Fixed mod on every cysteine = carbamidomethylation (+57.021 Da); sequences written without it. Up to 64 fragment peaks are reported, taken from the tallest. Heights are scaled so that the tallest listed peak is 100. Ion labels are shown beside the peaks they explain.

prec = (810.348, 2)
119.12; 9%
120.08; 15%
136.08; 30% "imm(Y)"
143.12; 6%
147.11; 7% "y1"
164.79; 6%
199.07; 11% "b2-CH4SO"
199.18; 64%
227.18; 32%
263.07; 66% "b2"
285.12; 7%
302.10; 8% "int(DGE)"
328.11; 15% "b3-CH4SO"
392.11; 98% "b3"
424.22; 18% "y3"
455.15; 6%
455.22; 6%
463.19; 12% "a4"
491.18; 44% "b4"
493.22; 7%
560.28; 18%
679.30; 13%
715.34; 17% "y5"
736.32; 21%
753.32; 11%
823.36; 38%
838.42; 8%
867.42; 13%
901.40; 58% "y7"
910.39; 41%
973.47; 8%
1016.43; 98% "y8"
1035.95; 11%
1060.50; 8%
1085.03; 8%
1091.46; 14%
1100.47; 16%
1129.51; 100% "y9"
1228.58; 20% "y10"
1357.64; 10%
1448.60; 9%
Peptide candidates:
#1 M(ox)DEVIDGEYQNYK, 0.99
Share of listed intensity explained: 60%
From protein: Pyruvate dehydrogenase E1 component (aceE, Q59637)
Position in protein: 309-321
Observed mass: 1618.681 Da
Residues whose order the peaks leave open: M1-D2, G7-E8, Y9-Q10, N11-Y12

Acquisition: Sample from Pseudomonas aeruginosa BWHPSA046. Sample conditions: strain: PAO1; material: total cell lysate; extract: streptavidin enrichment of desthiobiotin-clicked proteins. Digestion of the proteins employed trypsin. Which instrument? Q Exactive Plus. Charge deconvolution was applied to those fragments whose charge was readable.